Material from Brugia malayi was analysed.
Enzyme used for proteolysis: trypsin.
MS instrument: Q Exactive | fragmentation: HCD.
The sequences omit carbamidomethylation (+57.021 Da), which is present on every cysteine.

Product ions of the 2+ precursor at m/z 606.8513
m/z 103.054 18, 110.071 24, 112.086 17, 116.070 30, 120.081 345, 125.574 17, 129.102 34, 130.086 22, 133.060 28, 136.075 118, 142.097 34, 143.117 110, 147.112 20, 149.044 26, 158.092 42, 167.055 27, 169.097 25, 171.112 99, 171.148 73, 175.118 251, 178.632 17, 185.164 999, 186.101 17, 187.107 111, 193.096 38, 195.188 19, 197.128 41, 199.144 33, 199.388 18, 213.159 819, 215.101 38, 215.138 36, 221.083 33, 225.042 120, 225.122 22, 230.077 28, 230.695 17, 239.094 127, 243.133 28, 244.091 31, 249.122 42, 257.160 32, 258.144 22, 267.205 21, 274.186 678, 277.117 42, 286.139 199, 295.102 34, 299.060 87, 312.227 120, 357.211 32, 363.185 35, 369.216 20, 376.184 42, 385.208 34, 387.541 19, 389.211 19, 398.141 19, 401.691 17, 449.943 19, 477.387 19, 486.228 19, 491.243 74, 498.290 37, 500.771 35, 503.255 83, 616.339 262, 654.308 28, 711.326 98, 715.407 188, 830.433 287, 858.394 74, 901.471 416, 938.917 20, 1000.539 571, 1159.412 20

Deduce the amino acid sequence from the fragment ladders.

The precursor ion (m/z 606.8513, charge 2+) has a neutral mass of 1211.688 Da.

y series, read from the C-terminus, starting from water plus a proton (19.018):
y1 175.118: +156.100 = R
y2 274.186: +99.068 = V
y3 389.211: +115.025 = D
y4 503.255: +114.044 = N
y5 616.339: +113.084 = L/I
y6 715.407: +99.068 = V
y7 830.433: +115.026 = D
y8 901.471: +71.038 = A
y9 1000.539: +99.068 = V
Remainder from the last y ion to MH+: 212.16 = maybe L/I + V; order not shown

From a start of one proton (1.007), the b ions read from the N-terminal end:
b2 213.159: +212.152 = maybe L/I + V; order not shown
b3 312.227: +99.068 = V
b ion 498.290: +186.063 = maybe W, or A + D, or E + G; order not shown

Combined: <212.152>VADVLNDVR. These steps give only the mass of each gap. Mass does not tell L from I, so L stands for either.

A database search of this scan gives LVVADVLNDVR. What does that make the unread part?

212.152: LV, 212.152 by calculation
Whole peptide: calculated 1211.687 Da, measured 1211.688.

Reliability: 99%
Annotated peaks: imm R-NH3 112.086 | int. VA-CO 143.117 | y1-NH3 158.092 | int. VA 171.112 | int. VV-CO 171.148 | y1 175.118 | a2 185.164 | int. DV-CO 187.107 | int. VV 199.144 | b2 213.159 | int. DV 215.101 | int. ND 230.077 | y2-NH3 257.160 | y2 274.186 | int. VAD 286.139 | b3 312.227 | int. VVAD 385.208 | y3 389.211 | y4-NH3 486.228 | b5 498.290 | y9^2 500.771 | y4 503.255 | y5 616.339 | y6 715.407 | y7 830.433 | y8 901.471 | y9 1000.539